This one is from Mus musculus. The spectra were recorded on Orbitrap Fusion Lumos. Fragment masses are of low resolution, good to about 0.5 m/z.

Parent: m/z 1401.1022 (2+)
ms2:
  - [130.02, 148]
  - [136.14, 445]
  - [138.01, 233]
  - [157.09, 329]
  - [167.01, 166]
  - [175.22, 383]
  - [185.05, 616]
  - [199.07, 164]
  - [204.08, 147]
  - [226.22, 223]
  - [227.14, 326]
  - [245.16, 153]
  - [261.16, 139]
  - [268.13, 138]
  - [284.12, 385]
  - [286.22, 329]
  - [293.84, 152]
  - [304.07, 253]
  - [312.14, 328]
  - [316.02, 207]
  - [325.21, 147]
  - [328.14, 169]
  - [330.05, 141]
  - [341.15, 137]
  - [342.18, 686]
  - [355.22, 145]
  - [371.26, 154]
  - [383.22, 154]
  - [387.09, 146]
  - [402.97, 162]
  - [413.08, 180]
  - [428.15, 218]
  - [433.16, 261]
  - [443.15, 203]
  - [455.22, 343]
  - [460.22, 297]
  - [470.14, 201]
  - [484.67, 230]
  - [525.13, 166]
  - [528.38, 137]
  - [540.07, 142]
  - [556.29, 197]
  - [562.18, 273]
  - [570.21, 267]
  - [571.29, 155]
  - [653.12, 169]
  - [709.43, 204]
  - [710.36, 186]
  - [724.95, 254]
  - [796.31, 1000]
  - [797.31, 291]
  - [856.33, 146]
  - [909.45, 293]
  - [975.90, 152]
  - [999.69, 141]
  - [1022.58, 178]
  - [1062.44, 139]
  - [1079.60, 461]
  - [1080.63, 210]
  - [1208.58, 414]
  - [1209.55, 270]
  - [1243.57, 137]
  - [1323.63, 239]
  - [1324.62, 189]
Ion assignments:
| m/z | ion |
|---|---|
| 175.22 | y1 +R |
| 304.07 | y2 +E |
| 433.16 | y3 +E |
| 562.18 | y4 +E |
| 709.43 | y5 +F |
| 796.31 | y6 +S |
| 909.45 | y7 +I |
| 1022.58 | y8 +L |
| 1079.60 | y9 +G |
| 1208.58 | y10 +E |
| 1323.63 | y11 +D |
| 185.05 | b2 +AL |
| 284.12 | b3 +V |
| 355.22 | b4 +A |
| 470.14 | b5 +D |
| 1062.44 | y9-NH3 |
| 167.01 | b2-H2O |
| 157.09 | a2 or y1-H2O |
| 797.31 | y6 M+1 |
| 1080.63 | y9 M+1 |
| 1209.55 | y10 M+1 |
| 1324.62 | y11 M+1 |
Rank 1: ALVADEPEDLDT(ph)EDEGLISFEEER
Certainty: 99%
Mods: phosphorylation on T12 | Chemical formula: C115H178N27O52P | Theoretical neutral mass: 2800.1852 Da | Precursor error: +1.7 ppm | Intensity explained: 44% | From protein: ATP-binding cassette sub-family A member 2 (Abca2, P41234) | Protein positions: 2400-2423 | Protein's organism: Mus musculus | Observed mass: 2800.190 Da